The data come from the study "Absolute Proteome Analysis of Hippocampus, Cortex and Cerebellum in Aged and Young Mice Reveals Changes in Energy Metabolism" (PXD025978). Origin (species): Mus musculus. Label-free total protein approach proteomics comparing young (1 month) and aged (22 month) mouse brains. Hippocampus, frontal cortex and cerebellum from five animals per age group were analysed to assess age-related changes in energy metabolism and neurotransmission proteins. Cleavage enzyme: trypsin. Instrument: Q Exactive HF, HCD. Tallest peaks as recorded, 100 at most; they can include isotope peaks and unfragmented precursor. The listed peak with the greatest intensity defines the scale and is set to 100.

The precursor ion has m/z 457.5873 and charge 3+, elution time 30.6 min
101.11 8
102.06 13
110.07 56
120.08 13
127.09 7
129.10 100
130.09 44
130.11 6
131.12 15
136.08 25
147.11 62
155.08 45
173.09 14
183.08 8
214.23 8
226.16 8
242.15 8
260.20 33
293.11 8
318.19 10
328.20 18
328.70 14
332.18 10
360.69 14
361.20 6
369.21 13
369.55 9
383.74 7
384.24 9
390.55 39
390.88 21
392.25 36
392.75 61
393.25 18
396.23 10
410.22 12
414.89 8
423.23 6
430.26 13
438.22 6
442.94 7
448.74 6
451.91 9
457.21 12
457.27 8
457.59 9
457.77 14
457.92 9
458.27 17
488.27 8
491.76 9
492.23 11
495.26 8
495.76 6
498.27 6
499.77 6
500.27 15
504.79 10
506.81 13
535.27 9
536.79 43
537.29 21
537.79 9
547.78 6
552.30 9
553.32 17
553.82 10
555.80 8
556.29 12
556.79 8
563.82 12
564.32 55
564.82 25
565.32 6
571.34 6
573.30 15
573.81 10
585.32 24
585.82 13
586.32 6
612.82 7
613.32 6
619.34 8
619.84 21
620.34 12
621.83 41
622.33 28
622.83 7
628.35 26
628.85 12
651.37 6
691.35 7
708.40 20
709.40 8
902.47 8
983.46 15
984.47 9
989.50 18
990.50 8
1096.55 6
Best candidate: KPGVSGHGVYELK
Reliability: firm, 99%
Runners-up: none in contention
Mods: none | Monoisotopic mass: 1369.7354 Da | Backbone bonds with an ion: 11 of 12 | Protein: E3 ubiquitin-protein ligase UBR1 (Ubr1, O70481) | Position in protein: 812-824 | Protein's organism: Mus musculus | Neutral mass: 1369.740 Da | Residues whose order the peaks leave open: G3-V4
Labelled peaks: a1 = 101.11 | imm(E) = 102.06 | imm(H) = 110.07 | y1-H2O = 129.10 | y1-NH3 = 130.09 | y1-H2O iso1 = 130.11 | imm(Y) = 136.08 | y1 = 147.11 | b2 = 226.16 | y2 = 260.20 | b7(2+) = 332.18 | b8(2+) = 360.69 | b8(2+) iso1 = 361.20 | b9(2+) = 410.22 | y12(3+) = 414.89 | y7(2+) = 423.23 | precursor-NH3(3+) = 451.91 | b10(2+) = 491.76 | y9(2+) = 495.26 | y9(2+) iso1 = 495.76 | y4-NH3 = 535.27 | b11-NH3(2+) = 547.78 | y4 = 552.30 | b11(2+) = 556.29 | b11(2+) iso1 = 556.79 | y11(2+) = 573.30 | y11(2+) iso1 = 573.81 | b12(2+) = 612.82 | b12(2+) iso1 = 613.32 | y12(2+) = 621.83 | y12(2+) iso1 = 622.33 | y12(2+) iso2 = 622.83 | y5 = 651.37 | y6 = 708.40 | y8 = 902.47 | y9 = 989.50 | y9 iso1 = 990.50